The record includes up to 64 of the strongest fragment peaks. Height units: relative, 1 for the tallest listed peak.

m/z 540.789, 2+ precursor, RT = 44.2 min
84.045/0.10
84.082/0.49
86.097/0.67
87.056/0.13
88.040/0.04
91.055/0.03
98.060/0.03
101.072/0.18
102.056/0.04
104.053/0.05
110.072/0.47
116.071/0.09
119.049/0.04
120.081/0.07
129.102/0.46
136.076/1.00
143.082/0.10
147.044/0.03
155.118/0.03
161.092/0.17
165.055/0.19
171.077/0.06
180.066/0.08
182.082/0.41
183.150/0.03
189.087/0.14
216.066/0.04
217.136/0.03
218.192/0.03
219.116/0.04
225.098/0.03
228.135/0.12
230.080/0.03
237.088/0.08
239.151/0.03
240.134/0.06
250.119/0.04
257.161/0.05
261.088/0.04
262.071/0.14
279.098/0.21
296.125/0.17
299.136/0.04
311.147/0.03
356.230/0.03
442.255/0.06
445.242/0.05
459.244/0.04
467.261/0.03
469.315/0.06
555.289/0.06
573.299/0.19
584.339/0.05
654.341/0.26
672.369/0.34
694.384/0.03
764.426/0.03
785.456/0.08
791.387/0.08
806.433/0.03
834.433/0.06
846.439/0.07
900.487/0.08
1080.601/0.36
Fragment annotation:
y1: 182.082
y2: 296.125
y6: 764.426
b2: 189.087
b4: 445.242
b5: 573.299
b6: 672.369
b7: 785.456
y2-NH3: 279.098
b2-H2O: 171.077
b3-H2O: 299.136
b5-H2O: 555.289
a2: 161.092
int QV: 228.135
int QK: 257.161
int KQV: 356.230
int KQVL: 469.315
imm Q-NH3: 84.045
imm K-NH3: 84.082
imm L/I: 86.097
imm N: 87.056
imm Q: 101.072
imm Y: 136.076
Shortlist: {"STQKQVLNY": "very strong"}
Elemental formula: C47H77N13O16; Theoretical neutral mass: 1079.5611 Da; Bonds covered: 7 of 8; From protein: DNA-directed RNA polymerase I subunit RPA2 (POLR1B, Q9H9Y6); Location: 295-303

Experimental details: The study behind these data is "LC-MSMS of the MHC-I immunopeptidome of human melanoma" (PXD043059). Taxon: Homo sapiens. The sample: extract: MHC class I immunoprecipitated peptides. Note that the peptides were measured with no protease digestion. Data acquired on orbitrap.